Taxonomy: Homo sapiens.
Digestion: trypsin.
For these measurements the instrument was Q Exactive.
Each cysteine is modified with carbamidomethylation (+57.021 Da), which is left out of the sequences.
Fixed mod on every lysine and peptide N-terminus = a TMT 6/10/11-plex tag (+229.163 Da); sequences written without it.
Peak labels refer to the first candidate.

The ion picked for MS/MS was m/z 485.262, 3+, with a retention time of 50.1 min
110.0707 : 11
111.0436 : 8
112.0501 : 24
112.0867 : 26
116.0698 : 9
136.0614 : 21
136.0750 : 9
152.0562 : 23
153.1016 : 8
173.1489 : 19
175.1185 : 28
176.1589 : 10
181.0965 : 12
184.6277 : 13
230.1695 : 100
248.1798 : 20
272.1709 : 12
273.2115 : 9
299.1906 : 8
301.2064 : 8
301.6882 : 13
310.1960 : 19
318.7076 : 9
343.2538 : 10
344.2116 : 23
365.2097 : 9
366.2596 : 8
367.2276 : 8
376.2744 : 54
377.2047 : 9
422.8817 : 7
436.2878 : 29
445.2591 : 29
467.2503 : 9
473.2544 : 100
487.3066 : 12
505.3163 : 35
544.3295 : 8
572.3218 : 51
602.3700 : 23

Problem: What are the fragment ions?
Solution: 376.2744 (y1) | 505.3163 (y2) | 602.3700 (y3) | 301.6882 (y3^2+) | 344.2116 (b1) | 473.2544 (b2) | 572.3218 (b3) | 487.3066 (y2-H2O) | 445.2591 (a2) | 544.3295 (a3) | 230.1695 (tag ion)

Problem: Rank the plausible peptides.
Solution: NEVVT[+79.9663]PEK
Assignment confidence: 99%
Other contenders: none found

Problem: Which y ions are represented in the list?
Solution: y1, y2 and y3.

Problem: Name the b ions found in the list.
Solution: b1, b2 and b3.